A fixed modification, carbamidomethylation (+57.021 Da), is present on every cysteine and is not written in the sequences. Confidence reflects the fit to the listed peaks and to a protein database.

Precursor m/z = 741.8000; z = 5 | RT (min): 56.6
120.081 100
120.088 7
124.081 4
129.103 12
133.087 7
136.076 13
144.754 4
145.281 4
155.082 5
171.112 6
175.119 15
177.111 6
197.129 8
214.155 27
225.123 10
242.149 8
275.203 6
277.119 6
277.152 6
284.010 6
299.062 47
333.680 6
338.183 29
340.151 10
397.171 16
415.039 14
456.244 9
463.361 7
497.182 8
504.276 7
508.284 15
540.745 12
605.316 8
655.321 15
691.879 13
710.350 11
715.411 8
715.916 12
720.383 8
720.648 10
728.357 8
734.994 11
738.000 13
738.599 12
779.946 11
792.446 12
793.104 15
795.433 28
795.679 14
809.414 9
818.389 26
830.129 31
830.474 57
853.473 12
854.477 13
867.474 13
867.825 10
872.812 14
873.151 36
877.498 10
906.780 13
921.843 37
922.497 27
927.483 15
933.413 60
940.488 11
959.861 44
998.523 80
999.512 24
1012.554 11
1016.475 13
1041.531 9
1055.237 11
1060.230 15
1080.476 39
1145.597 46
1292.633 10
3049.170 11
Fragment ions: y1 = 175.12, y3^3+ = 144.75, y7 = 877.50, y19^3+ = 792.45, y20^3+ = 830.13, y21^3+ = 872.81, y22^3+ = 921.84, y23^3+ = 959.86, b2 = 242.15, b8 = 728.36, b2-17 = 225.12, b3-17 = 340.15, b4-17 = 397.17, b8-18 = 710.35, b9-18 = 809.41, a2 = 214.16, prec-18^5+ = 738.00, immonium F = 120.08, immonium Y = 136.08, y21^3+ isotope = 873.15
Top candidate: QIDGIGSGVNFQLNNQHKFNILILYSTTRKER as its M+1 isotope (80%)

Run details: Species: Homo sapiens. The digest was prepared with trypsin. Acquired with HCD fragmentation.